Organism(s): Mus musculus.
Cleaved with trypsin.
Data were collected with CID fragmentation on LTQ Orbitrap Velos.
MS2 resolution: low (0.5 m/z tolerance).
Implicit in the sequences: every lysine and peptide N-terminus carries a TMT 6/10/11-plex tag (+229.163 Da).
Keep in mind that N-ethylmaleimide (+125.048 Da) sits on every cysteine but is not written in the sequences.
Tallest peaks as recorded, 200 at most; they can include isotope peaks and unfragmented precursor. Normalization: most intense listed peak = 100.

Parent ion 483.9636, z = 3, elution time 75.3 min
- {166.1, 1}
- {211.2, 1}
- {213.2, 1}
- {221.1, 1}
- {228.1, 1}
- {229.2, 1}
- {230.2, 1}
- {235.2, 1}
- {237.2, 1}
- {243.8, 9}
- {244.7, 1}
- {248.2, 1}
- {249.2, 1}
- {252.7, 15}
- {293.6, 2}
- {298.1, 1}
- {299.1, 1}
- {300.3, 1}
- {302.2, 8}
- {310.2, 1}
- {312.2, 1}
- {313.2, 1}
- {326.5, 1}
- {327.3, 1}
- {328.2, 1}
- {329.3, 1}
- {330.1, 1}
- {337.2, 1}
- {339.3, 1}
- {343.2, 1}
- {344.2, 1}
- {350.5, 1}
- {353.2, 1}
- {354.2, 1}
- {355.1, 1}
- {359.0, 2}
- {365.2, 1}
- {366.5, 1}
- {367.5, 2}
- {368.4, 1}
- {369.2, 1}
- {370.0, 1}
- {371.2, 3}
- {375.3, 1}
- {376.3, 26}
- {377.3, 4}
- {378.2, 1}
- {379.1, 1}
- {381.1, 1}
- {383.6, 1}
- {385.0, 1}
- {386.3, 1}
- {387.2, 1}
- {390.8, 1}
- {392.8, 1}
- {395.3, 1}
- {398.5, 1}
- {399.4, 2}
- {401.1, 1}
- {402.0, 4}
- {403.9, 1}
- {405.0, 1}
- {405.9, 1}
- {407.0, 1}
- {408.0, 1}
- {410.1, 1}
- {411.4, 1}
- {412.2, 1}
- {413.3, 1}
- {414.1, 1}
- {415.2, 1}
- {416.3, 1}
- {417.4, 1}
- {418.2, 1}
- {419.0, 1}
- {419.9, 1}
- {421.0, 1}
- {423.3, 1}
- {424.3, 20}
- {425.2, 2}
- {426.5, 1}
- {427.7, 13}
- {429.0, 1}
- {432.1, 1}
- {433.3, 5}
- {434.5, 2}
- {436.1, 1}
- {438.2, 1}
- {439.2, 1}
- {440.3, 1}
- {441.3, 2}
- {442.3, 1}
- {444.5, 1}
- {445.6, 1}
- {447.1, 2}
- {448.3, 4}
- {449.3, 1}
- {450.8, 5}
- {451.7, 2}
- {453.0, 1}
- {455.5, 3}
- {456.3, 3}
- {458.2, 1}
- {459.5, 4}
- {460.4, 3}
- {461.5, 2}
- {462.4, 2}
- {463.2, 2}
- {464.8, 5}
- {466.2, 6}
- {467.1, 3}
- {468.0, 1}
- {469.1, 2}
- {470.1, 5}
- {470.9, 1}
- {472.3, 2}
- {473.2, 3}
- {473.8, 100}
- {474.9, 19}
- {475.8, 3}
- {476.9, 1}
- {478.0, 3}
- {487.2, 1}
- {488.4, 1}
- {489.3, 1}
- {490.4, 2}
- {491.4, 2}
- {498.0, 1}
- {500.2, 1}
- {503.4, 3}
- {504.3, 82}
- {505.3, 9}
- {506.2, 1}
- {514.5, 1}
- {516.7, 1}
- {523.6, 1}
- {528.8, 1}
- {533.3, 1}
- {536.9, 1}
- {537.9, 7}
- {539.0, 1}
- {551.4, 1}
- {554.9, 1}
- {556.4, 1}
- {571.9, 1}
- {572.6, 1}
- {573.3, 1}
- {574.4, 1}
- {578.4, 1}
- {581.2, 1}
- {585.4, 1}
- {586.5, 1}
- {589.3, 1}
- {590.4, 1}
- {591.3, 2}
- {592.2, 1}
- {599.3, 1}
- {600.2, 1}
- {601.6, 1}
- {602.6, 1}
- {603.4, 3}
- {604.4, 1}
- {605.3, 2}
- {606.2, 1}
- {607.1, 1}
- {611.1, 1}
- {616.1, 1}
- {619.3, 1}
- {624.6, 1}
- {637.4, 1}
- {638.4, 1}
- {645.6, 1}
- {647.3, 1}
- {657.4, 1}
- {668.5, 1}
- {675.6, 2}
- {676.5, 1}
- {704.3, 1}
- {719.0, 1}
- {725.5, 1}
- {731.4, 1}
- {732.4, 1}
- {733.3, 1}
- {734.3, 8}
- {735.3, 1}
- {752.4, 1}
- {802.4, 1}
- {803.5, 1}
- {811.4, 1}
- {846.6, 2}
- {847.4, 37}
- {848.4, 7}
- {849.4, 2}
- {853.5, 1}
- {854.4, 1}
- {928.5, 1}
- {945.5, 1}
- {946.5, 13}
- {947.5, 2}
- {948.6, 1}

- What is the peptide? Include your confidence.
  EIFDLVQK 0.98

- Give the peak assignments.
  - y1, 376.3
- y2, 504.3
- y2^2, 252.7
- y3, 603.4
- y3^2, 302.2
- b2, 472.3
- b4, 734.3
- b5, 847.4
- b5^2, 424.3
- b6, 946.5
- b6^2, 473.8
- b6-H2O^2, 464.8
- a3, 591.3
- y1 isotope, 377.3
- y2 isotope, 505.3
- y3 isotope, 604.4
- b4 isotope, 735.3
- b5 isotope, 848.4
- b6 isotope, 947.5

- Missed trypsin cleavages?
  No site was missed.

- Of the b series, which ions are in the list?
  b2, b4, b5 and b6.

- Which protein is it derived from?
  E3 ubiquitin-protein ligase RNF149 (Rnf149, Q3U2C5), residues 166 to 173.

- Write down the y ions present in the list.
  y1, y2 and y3.